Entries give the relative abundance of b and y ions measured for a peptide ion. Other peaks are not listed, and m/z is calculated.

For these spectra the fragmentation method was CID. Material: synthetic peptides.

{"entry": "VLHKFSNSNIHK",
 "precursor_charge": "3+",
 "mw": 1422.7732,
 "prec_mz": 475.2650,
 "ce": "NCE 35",
 "productMz": [147.113,175.613,213.160,256.153,284.172,299.669,313.195,350.219,356.690,356.711,397.256,400.206,413.732,457.248,473.741,478.314,511.299,514.270,537.788,570.812,598.331,606.318,625.382,639.341,662.860,712.374,712.414,799.406,826.457,913.489,946.474,1027.532,1074.569,1140.616],
 "height": [1,1,9,1,1,1,1,5,1,1,1,1,1,4,1,1,1,1,11,1,6,100,4,18,10,1,1,1,1,1,2,1,1,1],
 "ann": ["y1","b3 2+","b2","y4 2+","y2","y5 2+","b5 2+","b3","y6 2+","b6 2+","y3","y7 2+","b7 2+","b8 2+","y8 2+","b4","y4","b9 2+","y9 2+","b10 2+","y5","y10 2+","b5","b11 2+","y11 2+","y6","b6","y7","b7","b8","y8","b9","y9","b10"]}

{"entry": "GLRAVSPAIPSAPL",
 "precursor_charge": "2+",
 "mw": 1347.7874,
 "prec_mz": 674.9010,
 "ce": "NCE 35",
 "productMz": [229.155,300.192,327.214,341.206,387.224,398.251,433.266,481.793,484.277,497.319,525.309,560.827,584.352,589.848,597.361,609.354,646.390,668.398,681.404,752.441,765.451,852.483,865.525,951.551,962.578,1022.588,1049.610,1120.647,1217.700],
 "height": [10,2,1,1,1,1,1,1,73,3,1,12,3,1,1,13,1,1,1,1,4,3,100,1,1,1,1,20,1],
 "ann": ["y2","y3","b3","b7 2+","y4","b4","b9 2+","b10 2+","y5","b5","b11 2+","b12 2+","b6","y12 2+","y6","b13 2+","y13 2+","y7","b7","b8","y8","y9","b9","y10","b10","y11","b11","b12","b13"]}

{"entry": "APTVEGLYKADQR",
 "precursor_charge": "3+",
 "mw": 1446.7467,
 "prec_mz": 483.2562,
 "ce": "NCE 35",
 "productMz": [152.092,169.097,175.119,245.124,270.145,303.178,309.172,369.213,390.704,418.204,447.246,475.756,480.263,489.242,498.256,515.782,540.278,555.277,573.295,589.812,617.337,637.325,640.336,668.361,688.862,780.400,831.425,893.484,950.505,959.520,1030.557,1079.548],
 "height": [1,9,3,3,3,52,2,6,6,3,4,16,1,4,3,2,35,2,51,29,3,2,100,2,14,2,2,1,1,1,1,1],
 "ann": ["y2 2+","b2","y1","y4 2+","b3","y2","y5 2+","b4","y6 2+","y3","y7 2+","y8 2+","b9 2+","y4","b5","b10 2+","y9 2+","b6","b11 2+","y10 2+","y5","b12 2+","y11 2+","b7","y12 2+","y6","b8","y7","y8","b9","b10","y9"]}

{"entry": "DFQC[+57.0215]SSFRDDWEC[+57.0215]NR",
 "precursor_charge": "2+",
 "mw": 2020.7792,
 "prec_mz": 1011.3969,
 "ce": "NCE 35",
 "productMz": [449.193,497.688,514.716,551.192,572.230,578.235,629.743,638.224,692.789,725.256,764.314,787.304,816.320,867.320,872.324,879.341,880.349,924.341,953.883,994.368,1028.425,1143.452,1150.469,1258.479,1297.538,1384.570,1444.559,1573.601,1847.675],
 "height": [14,1,1,2,1,2,1,1,1,1,76,1,2,1,1,31,11,1,100,18,7,31,1,66,1,1,4,10,2],
 "ann": ["y3","y7 2+","b8 2+","b4","b9 2+","y4","b10 2+","b5","y10 2+","b6","y5","b12 2+","y12 2+","b13 2+","b7","y6","y13 2+","b14 2+","y14 2+","y7","b8","b9","y8","b10","y9","y10","b11","b12","b14"]}

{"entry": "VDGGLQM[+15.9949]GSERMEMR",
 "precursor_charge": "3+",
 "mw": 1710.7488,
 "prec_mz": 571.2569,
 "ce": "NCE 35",
 "productMz": [175.119,215.103,218.105,272.124,306.159,329.146,361.675,426.197,442.230,469.713,498.223,566.242,571.741,573.764,635.771,692.312,703.806,720.823,722.344,749.334,769.326,774.345,806.847,851.386,861.377,938.418,995.440,1146.521,1270.534],
 "height": [1,6,1,2,3,2,1,1,6,5,5,1,1,1,46,17,2,9,3,100,3,3,51,1,1,2,1,1,1],
 "ann": ["y1","b2","y3 2+","b3","y2","b4","y5 2+","y6 2+","b5","y7 2+","y8 2+","y4","y9 2+","b11 2+","y10 2+","y11 2+","b13 2+","y12 2+","y5","y13 2+","b14 2+","b8","y14 2+","y6","b9","y7","y8","b11","y10"]}

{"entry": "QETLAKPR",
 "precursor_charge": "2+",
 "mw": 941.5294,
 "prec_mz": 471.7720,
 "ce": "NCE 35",
 "productMz": [175.119,258.108,272.172,292.698,336.190,343.221,359.156,400.267,407.743,543.277,584.388,671.372,685.436,768.425,814.478],
 "height": [5,11,43,2,1,22,100,22,4,3,11,7,34,2,1],
 "ann": ["y1","b2","y2","y5 2+","b6 2+","y6 2+","b3","y3","y7 2+","b5","y5","b6","y6","b7","y7"]}

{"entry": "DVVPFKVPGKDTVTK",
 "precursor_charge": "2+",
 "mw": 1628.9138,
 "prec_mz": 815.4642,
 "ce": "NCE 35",
 "productMz": [248.160,314.171,347.229,393.231,411.224,423.240,448.277,470.269,534.316,536.822,558.292,563.304,610.356,642.353,658.882,686.387,691.398,691.888,708.417,742.411,748.420,757.951,785.456,845.473,882.508,939.530,944.541,1067.625,1072.636,1182.652,1219.704,1283.699,1316.757,1382.768,1415.826,1483.816],
 "height": [2,1,1,1,1,1,7,1,1,3,1,3,2,1,100,2,1,1,16,3,3,16,21,57,1,1,21,2,7,4,2,1,20,4,1,1],
 "ann": ["y2","b3","y3","b7 2+","b4","y8 2+","y4","b9 2+","b10 2+","y10 2+","b5","y5","y11 2+","b12 2+","y12 2+","b6","y6","b13 2+","y13 2+","b14 2+","y7","y14 2+","b7","y8","b8","b9","y9","b10","y10","b11","y11","b12","y12","b13","y13","b14"]}

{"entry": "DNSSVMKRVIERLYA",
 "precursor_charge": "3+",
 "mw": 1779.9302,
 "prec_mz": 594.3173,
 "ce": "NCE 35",
 "productMz": [230.077,253.118,317.109,326.177,366.202,382.719,404.141,432.253,459.727,503.210,509.261,522.303,565.803,574.351,630.324,634.250,639.871,651.346,689.405,708.375,732.921,762.345,764.430,776.437,833.459,846.448,863.499,918.446,1017.515,1019.600,1130.599,1147.695],
 "height": [6,1,2,1,1,1,1,1,3,2,3,3,6,11,1,1,17,8,35,2,70,2,8,100,3,6,4,1,1,1,1,1],
 "ann": ["b2","y2","b3","y5 2+","y3","y6 2+","b4","y7 2+","b8 2+","b5","b9 2+","y4","b10 2+","y9 2+","b11 2+","b6","y10 2+","y5","y11 2+","b12 2+","y12 2+","b7","y6","y13 2+","y14 2+","b14 2+","y7","b8","b9","y8","b10","y9"]}